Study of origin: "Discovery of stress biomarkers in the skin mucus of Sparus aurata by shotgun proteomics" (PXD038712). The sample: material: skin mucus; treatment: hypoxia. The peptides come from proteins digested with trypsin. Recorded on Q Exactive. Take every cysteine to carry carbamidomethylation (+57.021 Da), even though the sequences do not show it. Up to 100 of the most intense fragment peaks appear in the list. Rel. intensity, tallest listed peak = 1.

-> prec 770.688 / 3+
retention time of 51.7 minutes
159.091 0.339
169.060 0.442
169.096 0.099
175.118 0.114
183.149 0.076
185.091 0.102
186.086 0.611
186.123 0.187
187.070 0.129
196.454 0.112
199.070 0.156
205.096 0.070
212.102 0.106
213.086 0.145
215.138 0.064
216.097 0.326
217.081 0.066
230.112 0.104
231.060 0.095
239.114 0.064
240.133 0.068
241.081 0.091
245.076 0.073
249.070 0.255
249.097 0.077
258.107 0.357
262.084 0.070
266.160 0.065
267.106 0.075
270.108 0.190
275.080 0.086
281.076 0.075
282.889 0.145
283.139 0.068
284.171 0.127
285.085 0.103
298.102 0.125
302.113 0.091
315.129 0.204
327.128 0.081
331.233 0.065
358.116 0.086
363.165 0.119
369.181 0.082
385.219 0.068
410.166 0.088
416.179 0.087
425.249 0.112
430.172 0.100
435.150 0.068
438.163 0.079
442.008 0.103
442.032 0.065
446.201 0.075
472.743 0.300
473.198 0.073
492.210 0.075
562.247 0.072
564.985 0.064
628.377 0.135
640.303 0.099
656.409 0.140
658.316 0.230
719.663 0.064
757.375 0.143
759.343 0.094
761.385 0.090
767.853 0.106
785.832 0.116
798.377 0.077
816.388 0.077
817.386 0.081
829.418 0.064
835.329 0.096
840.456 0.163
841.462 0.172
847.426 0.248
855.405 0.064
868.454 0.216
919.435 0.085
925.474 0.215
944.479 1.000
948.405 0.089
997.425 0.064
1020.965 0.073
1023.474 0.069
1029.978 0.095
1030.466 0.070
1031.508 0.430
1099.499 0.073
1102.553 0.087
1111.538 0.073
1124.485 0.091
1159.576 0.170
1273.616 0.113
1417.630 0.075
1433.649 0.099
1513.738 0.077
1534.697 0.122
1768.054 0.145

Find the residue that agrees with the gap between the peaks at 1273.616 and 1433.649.
Between the peaks lies a gap of 160.033, matching cysteine (C) with carbamidomethylation, for which the residue mass is 160.031.

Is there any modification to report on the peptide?
The answer is no.

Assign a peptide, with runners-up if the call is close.
GQESAGFVTCNGASPPTYTTHK
Est. probability: 0.99

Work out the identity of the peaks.
169.060 -> b2-17, 186.086 -> b2, 216.097 -> int. SAG, 266.160 -> y2-18, 284.171 -> y2, 298.102 -> b3-17, 315.129 -> b3, 363.165 -> int. SAGF, 385.219 -> y3, 416.179 -> int. QESA, 472.743 -> y8(2+), 473.198 -> b5, 759.343 -> b8-17, 767.853 -> y14(2+), 817.386 -> y15(2+), 829.418 -> y7-18, 847.426 -> y7, 919.435 -> y17(2+), 944.479 -> y8, 1031.508 -> y9, 1102.553 -> y10, 1159.576 -> y11, 1273.616 -> y12, 1433.649 -> y13, 1534.697 -> y14

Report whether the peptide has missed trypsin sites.
None present.

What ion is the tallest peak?
m/z 944.479: y8, the last 8 residues (PPTYTTHK), charge 1+.

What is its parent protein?
Amidophosphoribosyltransferase (PPAT, A0A671TWE0), residues 45 to 66.